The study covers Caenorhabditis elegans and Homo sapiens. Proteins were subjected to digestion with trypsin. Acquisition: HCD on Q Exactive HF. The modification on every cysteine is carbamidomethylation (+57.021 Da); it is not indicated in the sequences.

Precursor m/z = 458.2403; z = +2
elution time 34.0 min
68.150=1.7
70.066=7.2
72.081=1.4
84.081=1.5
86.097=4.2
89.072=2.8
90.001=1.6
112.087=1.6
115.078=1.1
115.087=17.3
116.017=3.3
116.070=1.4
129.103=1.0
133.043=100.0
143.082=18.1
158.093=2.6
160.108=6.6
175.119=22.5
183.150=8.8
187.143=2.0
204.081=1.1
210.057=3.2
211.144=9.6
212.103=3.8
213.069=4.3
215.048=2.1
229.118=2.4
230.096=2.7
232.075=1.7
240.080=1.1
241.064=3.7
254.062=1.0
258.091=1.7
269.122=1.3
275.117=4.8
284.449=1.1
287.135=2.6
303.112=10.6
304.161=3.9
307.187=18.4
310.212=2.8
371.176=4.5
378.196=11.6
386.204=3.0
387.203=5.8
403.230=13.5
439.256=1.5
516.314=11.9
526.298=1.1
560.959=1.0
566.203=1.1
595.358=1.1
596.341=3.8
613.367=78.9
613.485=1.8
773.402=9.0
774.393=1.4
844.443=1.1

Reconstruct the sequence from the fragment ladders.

Precursor m/z 458.2403 at 2+ works out to 914.466 Da neutral mass.

From a start of water plus a proton (19.018), the y ions read from the C-terminal end:
y1 175.119: +156.101 = R
y2 304.161: +129.042 = E
y3 403.230: +99.069 = V
y4 516.314: +113.084 = L/I
y5 613.367: +97.053 = P
y6 773.402: +160.035 = C(+57.02)
y7 844.443: +71.041 = A
How far from the last y ion to MH+? 71.03 = A

Reading the b ions from the N-terminus, with a proton (1.007) as the start:
b2 143.082: +142.075 = a mass that would fit A + A
b3 303.112: +160.030 = C(+57.02)

Matched to AACPIVER, 914.464 Da calc. Note that the steps do not separate L from I.

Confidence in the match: almost certain, 99%
Labelled peaks:
y1+: 175.119
y2+: 304.161
y3+: 403.230
y4+: 516.314
y5+: 613.367
y5++: 307.187
y6+: 773.402
y6++: 387.203
y7+: 844.443
b2+: 143.082
b3+: 303.112
y1-NH3+: 158.093
y2-NH3+: 287.135
y3-NH3+: 386.204
y5-H2O+: 595.358
y5-NH3+: 596.341
y6-H2O++: 378.196
a2+: 115.087
a3+: 275.117
int. PI-CO: 183.150
int. AC-CO: 204.081
int. PI: 211.144
int. VE: 229.118
int. CP-CO: 230.096
int. AC: 232.075
int. CP: 258.091
int. PIV: 310.212
int. CPI: 371.176
int. PIVE: 439.256
immonium P: 70.066
immonium V: 72.081
immonium L/I: 86.097
immonium R-NH3: 112.087
immonium C(cam): 133.043